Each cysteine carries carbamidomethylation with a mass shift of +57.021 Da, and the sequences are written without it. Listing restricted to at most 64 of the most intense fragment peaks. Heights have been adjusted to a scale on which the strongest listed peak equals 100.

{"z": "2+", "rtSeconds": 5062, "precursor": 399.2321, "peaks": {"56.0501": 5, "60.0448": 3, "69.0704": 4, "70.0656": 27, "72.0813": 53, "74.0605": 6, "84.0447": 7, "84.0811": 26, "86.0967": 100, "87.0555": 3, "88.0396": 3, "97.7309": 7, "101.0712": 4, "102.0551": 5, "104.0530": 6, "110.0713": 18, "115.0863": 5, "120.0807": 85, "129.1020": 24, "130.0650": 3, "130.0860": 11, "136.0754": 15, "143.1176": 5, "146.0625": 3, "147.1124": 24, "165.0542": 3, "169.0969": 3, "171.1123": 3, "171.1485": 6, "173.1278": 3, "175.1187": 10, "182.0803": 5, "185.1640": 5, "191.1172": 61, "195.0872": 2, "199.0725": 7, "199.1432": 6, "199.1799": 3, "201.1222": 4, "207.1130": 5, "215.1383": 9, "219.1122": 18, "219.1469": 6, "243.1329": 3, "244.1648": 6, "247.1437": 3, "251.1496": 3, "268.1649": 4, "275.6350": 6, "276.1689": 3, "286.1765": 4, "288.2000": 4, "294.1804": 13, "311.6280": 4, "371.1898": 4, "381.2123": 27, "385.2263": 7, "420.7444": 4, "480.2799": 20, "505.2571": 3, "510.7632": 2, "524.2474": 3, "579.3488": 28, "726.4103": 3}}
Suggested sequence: AFVVSFK 99%
PTMs: none
Elemental formula: C40H60N8O9
Share of listed intensity explained: 56%
Bonds covered: 6 of 6
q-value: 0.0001
Precursor neutral mass: 796.450 Da
Order not shown by the fragments: none
Assignments:
60.0448: immonium S
72.0813: immonium V
84.0811: immonium K-17
120.0807: immonium F
129.1020: y1-18
130.0860: y1-17
147.1124: y1
171.1485: int. VV-28
191.1172: a2
199.1432: int. VV
219.1122: b2
219.1469: int. FV-28
247.1437: int. FV
268.1649: int. VVS-18
276.1689: y2-18
286.1765: int. VVS
294.1804: y2
381.2123: y3
480.2799: y4
579.3488: y5
726.4103: y6

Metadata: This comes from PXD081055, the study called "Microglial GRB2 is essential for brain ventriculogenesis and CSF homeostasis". Source species: Mus musculus. Sample details: material: whole brain; genotype: microglia-specific Grb2 knockout (Cx3cr1-Cre Grb2 fl/fl); health: hydrocephalus. Enzyme used for proteolysis: trypsin. The peptide ions were fragmented by HCD; the mass spectrometer was Q Exactive Plus.